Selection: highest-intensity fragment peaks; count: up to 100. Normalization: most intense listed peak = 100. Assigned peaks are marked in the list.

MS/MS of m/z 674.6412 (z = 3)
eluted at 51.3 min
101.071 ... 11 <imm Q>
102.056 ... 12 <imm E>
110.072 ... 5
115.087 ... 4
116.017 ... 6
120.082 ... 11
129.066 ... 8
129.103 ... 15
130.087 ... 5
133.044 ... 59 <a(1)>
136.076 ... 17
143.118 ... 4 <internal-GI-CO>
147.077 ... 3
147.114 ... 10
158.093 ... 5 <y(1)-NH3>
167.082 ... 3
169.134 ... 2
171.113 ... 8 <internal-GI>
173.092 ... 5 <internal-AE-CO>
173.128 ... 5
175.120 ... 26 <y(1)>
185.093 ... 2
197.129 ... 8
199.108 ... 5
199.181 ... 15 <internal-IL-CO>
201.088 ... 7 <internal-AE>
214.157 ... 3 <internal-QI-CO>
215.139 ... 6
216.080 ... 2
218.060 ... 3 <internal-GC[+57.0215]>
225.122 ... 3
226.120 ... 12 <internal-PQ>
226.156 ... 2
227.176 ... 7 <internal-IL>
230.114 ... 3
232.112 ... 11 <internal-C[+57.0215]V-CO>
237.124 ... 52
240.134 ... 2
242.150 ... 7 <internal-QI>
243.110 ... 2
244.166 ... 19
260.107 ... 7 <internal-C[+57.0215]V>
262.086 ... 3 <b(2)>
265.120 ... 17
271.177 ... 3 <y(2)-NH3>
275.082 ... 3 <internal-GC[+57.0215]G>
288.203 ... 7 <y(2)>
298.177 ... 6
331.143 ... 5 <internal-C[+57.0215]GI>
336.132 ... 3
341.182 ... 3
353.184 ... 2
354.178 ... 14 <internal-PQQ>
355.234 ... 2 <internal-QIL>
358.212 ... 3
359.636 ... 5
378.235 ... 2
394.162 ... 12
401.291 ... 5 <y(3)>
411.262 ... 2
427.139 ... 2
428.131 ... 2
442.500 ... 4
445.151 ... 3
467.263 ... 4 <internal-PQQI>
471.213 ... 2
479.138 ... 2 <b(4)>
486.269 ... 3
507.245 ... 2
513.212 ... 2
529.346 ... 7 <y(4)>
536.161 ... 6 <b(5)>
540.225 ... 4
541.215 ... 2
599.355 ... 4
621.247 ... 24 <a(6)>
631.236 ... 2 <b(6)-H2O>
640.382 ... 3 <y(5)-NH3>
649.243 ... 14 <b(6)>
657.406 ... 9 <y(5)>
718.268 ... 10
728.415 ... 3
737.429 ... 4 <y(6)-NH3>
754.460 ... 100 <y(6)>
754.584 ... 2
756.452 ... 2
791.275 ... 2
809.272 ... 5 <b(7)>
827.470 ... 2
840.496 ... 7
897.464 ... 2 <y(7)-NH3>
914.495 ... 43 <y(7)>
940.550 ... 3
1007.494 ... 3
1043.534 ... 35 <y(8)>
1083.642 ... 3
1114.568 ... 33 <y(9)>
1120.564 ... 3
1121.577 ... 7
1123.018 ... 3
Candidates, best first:
- C[+57.0215]TGC[+57.0215]GIC[+57.0215]VAEC[+57.0215]PQQILR (firm, 99%)
Chemical formula: C80H136N26O27S4
Theoretical neutral mass: 2020.8951 Da
Mass error: +3.3 ppm
Intensity explained: 62%
Backbone bonds with an ion: 14 of 16
Neutral mass: 2020.902 Da
Order not shown by the fragments: C1-T2, G3-C4
Another precursor seems to contribute: TYELLQLQNPK, charge 2, m/z 673.87; its peaks: y(1) 147.114, y(2) 244.166, b(2) 265.120, y(3) 358.212, b(3) 394.162, y(4) 486.269, b(4) 507.245, y(5) 599.355, y(7) 840.496

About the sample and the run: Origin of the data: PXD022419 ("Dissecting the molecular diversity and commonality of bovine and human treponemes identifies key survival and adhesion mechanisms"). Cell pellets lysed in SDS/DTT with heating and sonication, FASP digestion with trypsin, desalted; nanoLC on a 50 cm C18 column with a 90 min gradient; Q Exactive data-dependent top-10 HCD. Sample conditions: material: cell pellet. Proteins were subjected to digestion with trypsin. Note that the instrument was Q Exactive.